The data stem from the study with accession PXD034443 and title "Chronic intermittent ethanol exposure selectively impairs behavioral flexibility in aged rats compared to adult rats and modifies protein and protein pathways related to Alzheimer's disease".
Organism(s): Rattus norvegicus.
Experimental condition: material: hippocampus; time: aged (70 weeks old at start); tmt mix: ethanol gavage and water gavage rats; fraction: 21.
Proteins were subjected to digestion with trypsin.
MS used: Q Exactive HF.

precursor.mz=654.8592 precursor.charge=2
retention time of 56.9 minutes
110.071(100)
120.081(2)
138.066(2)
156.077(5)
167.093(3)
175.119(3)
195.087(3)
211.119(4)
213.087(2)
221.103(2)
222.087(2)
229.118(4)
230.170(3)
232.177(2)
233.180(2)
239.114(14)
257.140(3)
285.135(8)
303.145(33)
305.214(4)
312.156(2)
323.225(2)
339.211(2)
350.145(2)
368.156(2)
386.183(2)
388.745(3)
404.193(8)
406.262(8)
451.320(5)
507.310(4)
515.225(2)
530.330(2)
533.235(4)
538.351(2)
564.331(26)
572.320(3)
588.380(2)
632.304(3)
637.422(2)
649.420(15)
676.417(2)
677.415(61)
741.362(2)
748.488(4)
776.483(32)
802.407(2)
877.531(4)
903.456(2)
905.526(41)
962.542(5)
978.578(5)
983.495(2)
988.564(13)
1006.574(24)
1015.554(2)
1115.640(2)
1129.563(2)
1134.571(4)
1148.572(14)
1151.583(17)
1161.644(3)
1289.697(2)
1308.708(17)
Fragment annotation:
imm(H) 110.071
imm(F) 120.081
internal TH-CO 211.119
internal TH-H2O 221.103
internal VE 229.118
internal TH 239.114
y2-H2O 285.135
y2 303.145
cleaved tag 305.214
internal ETH-H2O 350.145
internal ETH 368.156
y3-H2O 386.183
y3 404.193
b1 406.262
b2 507.310
y4-H2O 515.225
y4 533.235
b3 564.331
b8²⁺ 572.320
y5 632.304
a4 649.420
b4 677.415
a5 748.488
b5 776.483
y7 802.407
a6 877.531
y8 903.456
b6 905.526
a7 978.578
b7-H2O 988.564
b7 1006.574
precursor 1308.708
Top hit: [TMTpro]-TTGIVETHF 99%
Modified residues: a TMTpro tag on the N-terminus
Theoretical neutral mass: 1307.7046 Da
Explained intensity: 81%
Observed mass: 1307.704 Da
Stretches of unproven order: none